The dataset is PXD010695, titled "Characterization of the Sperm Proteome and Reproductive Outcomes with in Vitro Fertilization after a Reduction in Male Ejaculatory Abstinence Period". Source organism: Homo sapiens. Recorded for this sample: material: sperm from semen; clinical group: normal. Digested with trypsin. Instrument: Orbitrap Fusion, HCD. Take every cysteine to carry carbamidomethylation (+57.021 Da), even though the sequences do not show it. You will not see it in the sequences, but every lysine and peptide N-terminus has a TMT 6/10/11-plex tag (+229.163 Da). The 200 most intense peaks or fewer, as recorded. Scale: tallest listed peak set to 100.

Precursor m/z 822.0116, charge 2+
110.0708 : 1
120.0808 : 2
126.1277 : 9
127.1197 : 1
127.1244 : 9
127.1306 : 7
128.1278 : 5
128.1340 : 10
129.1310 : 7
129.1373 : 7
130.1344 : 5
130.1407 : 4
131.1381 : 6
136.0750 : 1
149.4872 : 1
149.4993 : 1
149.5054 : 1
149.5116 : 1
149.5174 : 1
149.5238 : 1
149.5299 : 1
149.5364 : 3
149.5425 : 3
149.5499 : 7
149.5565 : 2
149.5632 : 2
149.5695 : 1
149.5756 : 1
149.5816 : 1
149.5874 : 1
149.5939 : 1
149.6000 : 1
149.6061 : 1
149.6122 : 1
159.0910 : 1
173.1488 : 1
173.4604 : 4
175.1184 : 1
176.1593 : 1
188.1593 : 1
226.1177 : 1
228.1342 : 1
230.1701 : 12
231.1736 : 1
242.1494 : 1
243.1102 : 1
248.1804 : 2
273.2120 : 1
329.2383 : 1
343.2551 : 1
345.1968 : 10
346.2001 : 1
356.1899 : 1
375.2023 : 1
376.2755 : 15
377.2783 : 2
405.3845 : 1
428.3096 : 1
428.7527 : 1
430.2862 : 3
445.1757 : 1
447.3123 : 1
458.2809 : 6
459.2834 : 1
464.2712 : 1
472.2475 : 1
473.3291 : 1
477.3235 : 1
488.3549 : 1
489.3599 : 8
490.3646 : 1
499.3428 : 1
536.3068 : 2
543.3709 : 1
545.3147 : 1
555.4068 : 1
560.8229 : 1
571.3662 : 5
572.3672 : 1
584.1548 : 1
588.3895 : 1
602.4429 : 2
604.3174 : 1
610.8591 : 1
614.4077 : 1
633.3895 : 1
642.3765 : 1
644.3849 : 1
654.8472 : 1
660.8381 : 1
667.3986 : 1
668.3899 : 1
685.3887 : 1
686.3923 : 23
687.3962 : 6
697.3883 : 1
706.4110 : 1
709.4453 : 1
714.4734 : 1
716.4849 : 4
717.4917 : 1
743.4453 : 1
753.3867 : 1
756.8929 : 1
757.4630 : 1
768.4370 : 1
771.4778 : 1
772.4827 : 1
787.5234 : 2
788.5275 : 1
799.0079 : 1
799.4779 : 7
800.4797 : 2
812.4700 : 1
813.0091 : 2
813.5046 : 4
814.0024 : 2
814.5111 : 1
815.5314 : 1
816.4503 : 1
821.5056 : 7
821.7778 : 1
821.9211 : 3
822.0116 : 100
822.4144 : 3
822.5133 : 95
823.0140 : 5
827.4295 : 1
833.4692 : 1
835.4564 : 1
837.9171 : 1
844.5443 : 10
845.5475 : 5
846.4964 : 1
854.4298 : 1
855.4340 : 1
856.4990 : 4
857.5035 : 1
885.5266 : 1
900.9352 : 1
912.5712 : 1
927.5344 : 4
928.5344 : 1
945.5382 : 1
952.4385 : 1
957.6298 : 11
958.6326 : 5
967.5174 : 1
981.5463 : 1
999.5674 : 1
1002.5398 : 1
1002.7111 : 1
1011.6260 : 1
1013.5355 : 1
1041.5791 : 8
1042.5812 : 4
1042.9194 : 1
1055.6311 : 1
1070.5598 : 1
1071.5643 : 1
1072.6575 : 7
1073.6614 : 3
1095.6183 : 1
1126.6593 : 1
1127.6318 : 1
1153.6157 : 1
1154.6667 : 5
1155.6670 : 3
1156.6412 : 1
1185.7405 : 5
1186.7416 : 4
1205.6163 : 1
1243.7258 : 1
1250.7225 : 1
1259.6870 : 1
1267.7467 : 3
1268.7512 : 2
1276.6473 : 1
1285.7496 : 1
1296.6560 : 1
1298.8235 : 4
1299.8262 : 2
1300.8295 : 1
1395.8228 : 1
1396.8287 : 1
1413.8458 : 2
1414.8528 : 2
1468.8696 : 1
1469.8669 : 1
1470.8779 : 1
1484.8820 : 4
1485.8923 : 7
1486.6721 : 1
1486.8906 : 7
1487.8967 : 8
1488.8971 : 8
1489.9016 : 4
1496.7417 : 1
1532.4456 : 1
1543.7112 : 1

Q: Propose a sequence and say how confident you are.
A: DILDIGANILK [99%]

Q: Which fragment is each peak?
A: 376.2755: y1 | 489.3599: y2 | 602.4429: y3 | 716.4849: y4 | 787.5234: y5 | 844.5443: y6 | 957.6298: y7 | 1072.6575: y8 | 1185.7405: y9 | 1298.8235: y10 | 345.1968: b1 | 458.2809: b2 | 571.3662: b3 | 686.3923: b4 | 799.4779: b5 | 856.4990: b6 | 927.5344: b7 | 1041.5791: b8 | 1154.6667: b9 | 1267.7467: b10 | 1055.6311: y8-NH3 | 1250.7225: b10-NH3 | 430.2862: a2 | 543.3709: a3 | 771.4778: a5 | 1126.6593: a9 | 813.0091: prec-H2O^2 | 813.5046: prec-NH3^2 | 822.0116: prec^2 | 228.1342: int. NI | 242.1494: int. IGA | 243.1102: int. GAN | 356.1899: int. IGAN | 230.1701: tag ion | 126.1277: reporter | 127.1197: reporter | 127.1244: reporter | 127.1306: reporter | 128.1278: reporter | 128.1340: reporter | 129.1310: reporter | 129.1373: reporter | 130.1344: reporter | 130.1407: reporter | 131.1381: reporter | 231.1736: tag ion iso1 | 346.2001: b1 iso1 | 377.2783: y1 iso1 | 459.2834: b2 iso1 | 490.3646: y2 iso1 | 572.3672: b3 iso1 | 687.3962: b4 iso1 | 717.4917: y4 iso1 | 772.4827: a5 iso1 | 788.5275: y5 iso1 | 800.4797: b5 iso1 | 814.0024: prec-NH3^2 iso1 | 814.5111: prec-NH3^2 iso2 | 822.5133: prec^2 iso1 | 823.0140: prec^2 iso2 | 845.5475: y6 iso1 | 857.5035: b6 iso1 | 928.5344: b7 iso1 | 958.6326: y7 iso1 | 1042.5812: b8 iso1 | 1073.6614: y8 iso1 | 1155.6670: b9 iso1 | 1186.7416: y9 iso1 | 1268.7512: b10 iso1 | 1299.8262: y10 iso1 | 1300.8295: y10 iso2

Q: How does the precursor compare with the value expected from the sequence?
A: The deviation from the calculated m/z of 822.0108 is +0.9 ppm.